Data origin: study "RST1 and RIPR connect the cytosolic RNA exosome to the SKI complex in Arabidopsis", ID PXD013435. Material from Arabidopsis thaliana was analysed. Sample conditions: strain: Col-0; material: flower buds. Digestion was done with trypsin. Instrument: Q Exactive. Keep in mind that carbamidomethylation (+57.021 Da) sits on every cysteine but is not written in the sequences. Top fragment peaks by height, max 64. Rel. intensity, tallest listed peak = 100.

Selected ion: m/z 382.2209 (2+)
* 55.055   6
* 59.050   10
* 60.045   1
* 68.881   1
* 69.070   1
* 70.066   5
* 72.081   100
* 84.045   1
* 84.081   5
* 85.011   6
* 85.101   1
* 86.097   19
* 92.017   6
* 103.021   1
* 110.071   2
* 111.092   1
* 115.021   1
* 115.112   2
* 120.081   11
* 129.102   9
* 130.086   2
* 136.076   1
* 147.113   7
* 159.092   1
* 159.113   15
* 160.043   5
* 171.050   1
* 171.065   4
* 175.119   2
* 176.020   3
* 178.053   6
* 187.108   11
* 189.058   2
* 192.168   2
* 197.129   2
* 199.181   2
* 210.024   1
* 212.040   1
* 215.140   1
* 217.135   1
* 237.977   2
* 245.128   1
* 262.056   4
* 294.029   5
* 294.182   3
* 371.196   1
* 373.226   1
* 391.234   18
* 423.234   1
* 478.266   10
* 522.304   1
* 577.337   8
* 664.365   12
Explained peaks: y1 +K 147.11, y2 +F 294.18, y3 +P 391.23, y4 +S 478.27, y5 +V 577.34, y6 +S 664.37, b2 +VS 187.11, y1-H2O 129.10, y1-NH3 130.09, y3-H2O 373.23, a2 159.11, int. PF-CO 217.14, int. PF 245.13, immonium S 60.05, immonium P 70.07, immonium V 72.08, immonium K-NH3 84.08, immonium F 120.08
Sequences that fit:
* VSVSPFK	confident
Mods: none; Molecular formula: C36H58N8O10; Calculated mass: 762.4276 Da; Error: -0.4 ppm; Backbone bonds with an ion: 6 of 6; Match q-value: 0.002